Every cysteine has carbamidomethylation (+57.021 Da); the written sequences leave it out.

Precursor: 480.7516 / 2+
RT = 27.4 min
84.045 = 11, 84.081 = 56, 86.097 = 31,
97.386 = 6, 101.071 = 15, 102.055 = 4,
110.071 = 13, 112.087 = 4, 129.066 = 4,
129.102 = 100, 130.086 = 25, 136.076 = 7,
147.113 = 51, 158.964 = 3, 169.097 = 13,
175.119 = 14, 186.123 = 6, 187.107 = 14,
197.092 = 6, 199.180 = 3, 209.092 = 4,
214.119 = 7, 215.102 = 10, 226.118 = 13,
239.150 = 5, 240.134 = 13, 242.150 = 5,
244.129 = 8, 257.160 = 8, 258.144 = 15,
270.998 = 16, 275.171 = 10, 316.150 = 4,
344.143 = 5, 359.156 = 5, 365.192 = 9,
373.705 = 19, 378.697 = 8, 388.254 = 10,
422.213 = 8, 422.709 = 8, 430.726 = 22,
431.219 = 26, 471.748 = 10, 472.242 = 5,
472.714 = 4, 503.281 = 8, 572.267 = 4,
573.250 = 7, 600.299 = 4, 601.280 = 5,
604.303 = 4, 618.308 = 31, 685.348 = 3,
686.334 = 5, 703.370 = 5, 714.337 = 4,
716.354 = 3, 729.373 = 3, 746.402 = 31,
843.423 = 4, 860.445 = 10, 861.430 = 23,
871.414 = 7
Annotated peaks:
ion	m/z
y(1)	147.113
y(2)	275.171
y(3)	388.254
y(4)	503.281
y(5)	618.308
y(6)	746.402
y(6)(2+)	373.705
y(7)	861.430
y(7)(2+)	431.219
b(2)	215.102
b(5)	573.250
b(6)	686.334
y(1)-H2O	129.102
y(1)-NH3	130.086
y(2)-H2O	257.160
y(2)-NH3	258.144
y(5)-H2O	600.299
y(5)-NH3	601.280
y(6)-NH3	729.373
y(6)-NH3(2+)	365.192
y(7)-H2O	843.423
y(7)-H2O(2+)	422.213
y(7)-NH3(2+)	422.709
b(2)-H2O	197.092
a(2)	187.107
prec-H2O(2+)	471.748
prec-NH3(2+)	472.242
IQ internal	242.150
N(+0.98)K internal	244.129
DDI internal	344.143
N(+0.98)KD internal	359.156
immonium Q-NH3	84.045
immonium K-NH3	84.081
immonium L/I	86.097
immonium Q	101.071
Rank 1: VN(+0.98)KDDIQK (confident)
Modified residues: deamidation on N2; Calculated mass: 959.4924 Da; Precursor mass error: -3.9 ppm; Matched intensity: 73%; Cleavages seen: 7 of 7; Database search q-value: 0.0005; Order not fixed by the main ion series: none

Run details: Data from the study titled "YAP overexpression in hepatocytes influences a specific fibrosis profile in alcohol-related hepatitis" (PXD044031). Derived from Homo sapiens. Conditions of this sample: material: liver tissue; extract: insoluble fraction (RIPA pellet re-extraction). The digesting enzyme was trypsin. Acquired on Q Exactive Plus with HCD.